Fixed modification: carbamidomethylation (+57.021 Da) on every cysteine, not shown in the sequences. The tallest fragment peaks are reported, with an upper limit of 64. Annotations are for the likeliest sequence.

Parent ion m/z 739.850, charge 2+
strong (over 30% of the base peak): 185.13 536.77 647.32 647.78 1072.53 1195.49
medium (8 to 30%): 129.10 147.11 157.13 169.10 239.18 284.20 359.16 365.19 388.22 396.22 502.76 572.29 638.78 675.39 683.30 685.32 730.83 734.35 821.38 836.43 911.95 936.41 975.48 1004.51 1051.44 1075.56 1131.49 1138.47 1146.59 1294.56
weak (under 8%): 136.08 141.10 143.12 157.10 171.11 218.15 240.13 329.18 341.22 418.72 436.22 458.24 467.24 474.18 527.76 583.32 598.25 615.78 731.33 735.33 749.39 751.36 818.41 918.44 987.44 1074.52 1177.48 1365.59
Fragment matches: y(1) at 147.11 | y(2) at 218.15 | y(3) at 365.19 | y(4) at 436.22 | y(6) at 647.32 | y(7) at 734.35 | y(8) at 821.38 | y(9) at 936.41 | y(10) at 1051.44 | y(11) at 1138.47 | y(12) at 1195.49 | y(12)^2+ at 598.25 | y(13) at 1294.56 | y(13)^2+ at 647.78 | y(14) at 1365.59 | y(14)^2+ at 683.30 | b(2) at 185.13 | b(3) at 284.20 | b(4) at 341.22 | y(1)-H2O at 129.10 | y(6)-CH4SO at 583.32 | y(10)-CH4SO at 987.44 | y(12)-CH4SO at 1131.49 | y(12)-H2O at 1177.48 | y(13)-CH4SO^2+ at 615.78 | y(13)-H2O^2+ at 638.78 | a(2) at 157.13 | precursor-H2O^2+ at 730.83 | precursor-NH3^2+ at 731.33 | int(AV-CO) at 143.12 | int(VG) at 157.10 | int(AV) at 171.11 | int(VGSD) at 359.16
Best candidate: IAVGSDDSSPNAM(+15.99)AK
Estimated probability: 90%
Calculated monoisotopic mass: 1477.6719 Da; Explained intensity: 61%; Cleavages seen: 13 of 14; Protein: Nucleoporin SEH1 (SEH1L, Q96EE3); Protein's organism: Homo sapiens; Residues whose order the peaks leave open: P10-N11

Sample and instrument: The sample was taken from Homo sapiens. The sample: material: glioblastoma cell line cells. Spectra were acquired by HCD fragmentation.